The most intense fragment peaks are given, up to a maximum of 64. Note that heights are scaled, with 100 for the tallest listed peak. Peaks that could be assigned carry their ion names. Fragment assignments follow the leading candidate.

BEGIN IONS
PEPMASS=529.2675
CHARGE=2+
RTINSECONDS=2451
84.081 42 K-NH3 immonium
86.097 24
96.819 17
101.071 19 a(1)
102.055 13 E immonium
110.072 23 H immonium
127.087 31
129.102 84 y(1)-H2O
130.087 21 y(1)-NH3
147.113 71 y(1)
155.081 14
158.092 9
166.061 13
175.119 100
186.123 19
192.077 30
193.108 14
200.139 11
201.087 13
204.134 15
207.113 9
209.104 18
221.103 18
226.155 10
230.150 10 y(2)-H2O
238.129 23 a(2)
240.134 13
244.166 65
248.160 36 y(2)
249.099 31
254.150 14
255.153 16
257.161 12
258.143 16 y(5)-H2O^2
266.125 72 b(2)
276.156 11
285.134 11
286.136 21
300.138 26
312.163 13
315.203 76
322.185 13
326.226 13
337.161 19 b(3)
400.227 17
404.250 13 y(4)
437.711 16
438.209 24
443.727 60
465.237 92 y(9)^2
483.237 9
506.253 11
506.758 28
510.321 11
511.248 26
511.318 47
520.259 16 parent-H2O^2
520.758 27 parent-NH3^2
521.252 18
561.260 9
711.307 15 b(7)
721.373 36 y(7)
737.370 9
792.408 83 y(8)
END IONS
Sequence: (+57.02)-AHASTEGVTK 0.80; else AH(+57.02)ASTEGVTK 0.05
Precursor neutral mass: 1056.520 Da

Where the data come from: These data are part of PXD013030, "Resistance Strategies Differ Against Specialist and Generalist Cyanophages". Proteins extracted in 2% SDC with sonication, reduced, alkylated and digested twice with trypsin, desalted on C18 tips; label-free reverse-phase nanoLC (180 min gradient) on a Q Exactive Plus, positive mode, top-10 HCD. Conditions of this sample: organism: Synechococcus; treatment: uninfected. The enzyme used for digestion was trypsin. Fragmentation type: HCD.